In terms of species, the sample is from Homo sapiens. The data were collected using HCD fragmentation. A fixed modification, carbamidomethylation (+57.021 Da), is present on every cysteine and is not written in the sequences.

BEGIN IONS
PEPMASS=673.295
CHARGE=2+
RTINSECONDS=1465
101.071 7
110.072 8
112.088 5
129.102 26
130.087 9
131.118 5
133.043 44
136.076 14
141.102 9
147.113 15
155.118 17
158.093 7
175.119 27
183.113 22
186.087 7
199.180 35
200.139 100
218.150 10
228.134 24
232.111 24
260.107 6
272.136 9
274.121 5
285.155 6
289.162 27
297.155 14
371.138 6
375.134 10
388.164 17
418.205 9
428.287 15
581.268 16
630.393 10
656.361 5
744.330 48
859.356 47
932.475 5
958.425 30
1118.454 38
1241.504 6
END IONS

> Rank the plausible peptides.
NLCVDYYENR, firm, 99%

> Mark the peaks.
a2 200.14, y5 744.33, y6 859.36, C(cam) immonium 133.04, y8 1118.45, y7 958.43, y2 289.16, y1 175.12, b2 228.13, int(CV-CO) 232.11, b3 388.16, y4 581.27, Y immonium 136.08, int(CVD) 375.13, y2-NH3 272.14, y3 418.21, y1-NH3 158.09, int(CV) 260.11, b3-NH3 371.14, int(LC) 274.12, R-NH3 immonium 112.09